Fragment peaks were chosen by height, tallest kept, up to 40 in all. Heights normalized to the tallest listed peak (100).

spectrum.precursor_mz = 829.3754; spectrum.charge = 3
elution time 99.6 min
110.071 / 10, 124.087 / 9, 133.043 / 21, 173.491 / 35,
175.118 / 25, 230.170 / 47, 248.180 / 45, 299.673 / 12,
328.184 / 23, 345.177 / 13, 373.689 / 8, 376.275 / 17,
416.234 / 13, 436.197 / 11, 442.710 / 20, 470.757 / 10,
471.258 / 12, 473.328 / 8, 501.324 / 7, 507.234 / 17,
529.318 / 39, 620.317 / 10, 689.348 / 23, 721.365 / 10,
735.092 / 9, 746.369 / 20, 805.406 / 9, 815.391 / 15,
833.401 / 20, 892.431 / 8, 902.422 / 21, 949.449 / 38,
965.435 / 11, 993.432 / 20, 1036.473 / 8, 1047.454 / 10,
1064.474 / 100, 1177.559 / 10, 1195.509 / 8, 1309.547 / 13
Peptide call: [TMT6plex]-EGIC[Carbamidomethyl]GSC[Carbamidomethyl]AMNIN[Deamidated]GGNTLAC[Carbamidomethyl]TR
Confidence in the match: 40%
Runners-up: something else (confidence 60%)
Observed mass: 2485.104 Da
Marked peaks:
110.071 / 10 unassigned, 124.087 / 9 unassigned, 133.043 / 21 C(cam) immonium, 173.491 / 35 unassigned,
175.118 / 25 y1, 230.170 / 47 whole tag, 248.180 / 45 unassigned, 299.673 / 12 unassigned,
328.184 / 23 unassigned, 345.177 / 13 unassigned, 373.689 / 8 unassigned, 376.275 / 17 unassigned,
416.234 / 13 b2, 436.197 / 11 y3, 442.710 / 20 unassigned, 470.757 / 10 unassigned,
471.258 / 12 unassigned, 473.328 / 8 unassigned, 501.324 / 7 a3, 507.234 / 17 y4,
529.318 / 39 b3, 620.317 / 10 y5, 689.348 / 23 b4, 721.365 / 10 y6,
735.092 / 9 unassigned, 746.369 / 20 b5, 805.406 / 9 a6, 815.391 / 15 b6-H2O,
833.401 / 20 b6, 892.431 / 8 y8, 902.422 / 21 unassigned, 949.449 / 38 y9,
965.435 / 11 a7, 993.432 / 20 b7, 1036.473 / 8 a8, 1047.454 / 10 y10-NH3,
1064.474 / 100 b8, 1177.559 / 10 y11, 1195.509 / 8 b9, 1309.547 / 13 b10

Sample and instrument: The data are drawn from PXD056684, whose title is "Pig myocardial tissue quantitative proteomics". The sample material stems from Sus scrofa domesticus. Protease for the digest: trypsin. Mass spectrometer Orbitrap Fusion, fragmentation HCD.